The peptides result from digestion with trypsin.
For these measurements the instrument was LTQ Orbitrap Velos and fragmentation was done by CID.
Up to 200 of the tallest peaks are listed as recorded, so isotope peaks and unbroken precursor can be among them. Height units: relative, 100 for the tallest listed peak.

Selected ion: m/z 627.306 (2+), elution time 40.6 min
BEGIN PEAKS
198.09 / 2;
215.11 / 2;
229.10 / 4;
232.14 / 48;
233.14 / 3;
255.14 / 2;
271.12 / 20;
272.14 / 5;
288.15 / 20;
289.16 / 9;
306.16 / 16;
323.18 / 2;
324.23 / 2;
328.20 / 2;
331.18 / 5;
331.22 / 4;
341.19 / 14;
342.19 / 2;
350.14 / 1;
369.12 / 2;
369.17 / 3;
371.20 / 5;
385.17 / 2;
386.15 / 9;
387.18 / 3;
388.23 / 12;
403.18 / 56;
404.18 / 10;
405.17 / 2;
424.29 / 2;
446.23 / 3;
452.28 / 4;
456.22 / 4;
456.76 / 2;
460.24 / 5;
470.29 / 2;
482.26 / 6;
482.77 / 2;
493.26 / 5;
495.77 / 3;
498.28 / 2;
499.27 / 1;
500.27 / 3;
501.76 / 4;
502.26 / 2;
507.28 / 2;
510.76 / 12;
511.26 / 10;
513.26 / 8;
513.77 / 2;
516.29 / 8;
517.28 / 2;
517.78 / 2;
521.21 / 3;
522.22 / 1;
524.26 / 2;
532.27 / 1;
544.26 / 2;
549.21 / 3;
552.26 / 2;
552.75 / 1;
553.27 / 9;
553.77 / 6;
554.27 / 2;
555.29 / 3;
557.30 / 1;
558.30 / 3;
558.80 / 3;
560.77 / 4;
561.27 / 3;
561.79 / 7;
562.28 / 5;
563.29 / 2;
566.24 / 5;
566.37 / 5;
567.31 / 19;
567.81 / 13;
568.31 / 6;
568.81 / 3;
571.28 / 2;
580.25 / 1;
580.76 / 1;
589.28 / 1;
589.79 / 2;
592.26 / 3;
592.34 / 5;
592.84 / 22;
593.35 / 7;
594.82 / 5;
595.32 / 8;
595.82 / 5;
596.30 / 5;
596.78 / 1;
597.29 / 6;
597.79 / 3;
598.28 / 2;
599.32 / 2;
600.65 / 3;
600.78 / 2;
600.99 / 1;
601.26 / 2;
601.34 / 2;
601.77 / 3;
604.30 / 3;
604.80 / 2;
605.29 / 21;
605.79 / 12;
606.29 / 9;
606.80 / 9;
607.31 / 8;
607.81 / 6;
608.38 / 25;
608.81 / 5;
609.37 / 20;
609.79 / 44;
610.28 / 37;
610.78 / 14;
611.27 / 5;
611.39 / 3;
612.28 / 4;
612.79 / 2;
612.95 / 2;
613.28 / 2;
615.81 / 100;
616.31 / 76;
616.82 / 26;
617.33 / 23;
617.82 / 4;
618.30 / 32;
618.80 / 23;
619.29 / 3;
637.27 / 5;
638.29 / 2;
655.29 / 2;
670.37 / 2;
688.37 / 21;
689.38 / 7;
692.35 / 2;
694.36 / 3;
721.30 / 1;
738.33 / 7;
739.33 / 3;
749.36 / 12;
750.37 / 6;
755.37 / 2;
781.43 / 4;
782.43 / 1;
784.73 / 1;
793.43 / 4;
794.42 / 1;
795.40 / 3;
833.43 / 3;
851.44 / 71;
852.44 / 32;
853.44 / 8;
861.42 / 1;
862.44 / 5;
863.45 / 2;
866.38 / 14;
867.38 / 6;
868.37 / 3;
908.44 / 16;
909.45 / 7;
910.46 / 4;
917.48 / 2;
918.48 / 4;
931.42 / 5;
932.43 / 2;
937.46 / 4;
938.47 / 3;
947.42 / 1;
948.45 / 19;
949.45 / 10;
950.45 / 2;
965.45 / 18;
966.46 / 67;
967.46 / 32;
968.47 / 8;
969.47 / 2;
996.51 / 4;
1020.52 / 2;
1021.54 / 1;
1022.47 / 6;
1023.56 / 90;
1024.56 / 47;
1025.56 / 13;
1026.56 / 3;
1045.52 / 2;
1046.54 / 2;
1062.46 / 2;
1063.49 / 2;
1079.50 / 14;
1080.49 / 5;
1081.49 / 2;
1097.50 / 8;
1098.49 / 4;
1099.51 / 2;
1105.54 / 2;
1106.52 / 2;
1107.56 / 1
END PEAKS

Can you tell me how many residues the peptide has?
11 residues in total.

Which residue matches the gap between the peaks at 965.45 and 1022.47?
The spacing of 57.02 matches glycine (G), whose residue mass is 57.02.

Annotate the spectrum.
y8: 851.44
y9: 966.46
b3: 403.18
y2: 232.14
y8 isotope: 852.44
y9 isotope: 967.46
p-H2O++: 618.30
y6: 617.33
p-H2O++ isotope: 618.80
y7: 688.37
b2: 288.15
b2-NH3: 271.12
y9-H2O: 948.45
b8: 965.45
b7: 866.38
b10: 1079.50
y4: 388.23
b3 isotope: 404.18
y9-H2O isotope: 949.45
y3: 289.16
y10-NH3++: 553.27
b3-NH3: 386.15
y9 2nd isotope: 968.47
y5: 516.29
y8 2nd isotope: 853.44
y7 isotope: 689.38
y10++: 561.79
b6: 738.33
b7 isotope: 867.38
b9: 1022.47
y10-NH3++ isotope: 553.77
y10++ isotope: 562.28
y3-NH3: 272.14
b4: 566.24
b5: 637.27
y4-NH3: 371.20
a8: 937.46
y2 isotope: 233.14
y8-H2O: 833.43
b6 isotope: 739.33
b4-NH3: 549.21
b3-H2O: 385.17
y10-NH3++ 2nd isotope: 554.27
y2-NH3: 215.11
y6-H2O: 599.32
y9 3rd isotope: 969.47
y9-H2O 2nd isotope: 950.45
y10-NH3: 1105.54
b10-NH3: 1062.46
int. DYA: 350.14

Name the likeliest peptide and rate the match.
MRDYATQVGGR
Confidence in the match: high, 99%
Not ruled out: nothing close

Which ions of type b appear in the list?
b2, b3, b4, b5, b6, b7, b8, b9 and b10.